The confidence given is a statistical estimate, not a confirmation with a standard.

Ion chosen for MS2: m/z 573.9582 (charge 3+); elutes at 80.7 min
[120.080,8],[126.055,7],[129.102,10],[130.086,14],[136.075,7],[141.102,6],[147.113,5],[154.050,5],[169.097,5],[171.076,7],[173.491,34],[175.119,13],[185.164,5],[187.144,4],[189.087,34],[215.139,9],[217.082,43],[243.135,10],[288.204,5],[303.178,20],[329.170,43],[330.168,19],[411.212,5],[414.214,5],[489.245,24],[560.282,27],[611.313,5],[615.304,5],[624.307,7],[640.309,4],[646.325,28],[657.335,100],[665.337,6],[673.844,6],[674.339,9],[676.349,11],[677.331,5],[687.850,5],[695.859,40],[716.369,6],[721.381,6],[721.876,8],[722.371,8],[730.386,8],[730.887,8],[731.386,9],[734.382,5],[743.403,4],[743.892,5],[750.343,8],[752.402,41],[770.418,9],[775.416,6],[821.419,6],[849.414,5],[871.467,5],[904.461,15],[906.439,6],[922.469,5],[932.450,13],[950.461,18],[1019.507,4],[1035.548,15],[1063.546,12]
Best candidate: none found
Neutral mass: 1718.853 Da

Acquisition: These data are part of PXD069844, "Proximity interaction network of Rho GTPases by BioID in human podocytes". Sample: Homo sapiens. Experimental condition: material: immortalized podocytes, streptavidin pulldown; treatment: BioID bait Cdc42; genotype: wild type. Digest: trypsin. These spectra were measured on Orbitrap Fusion.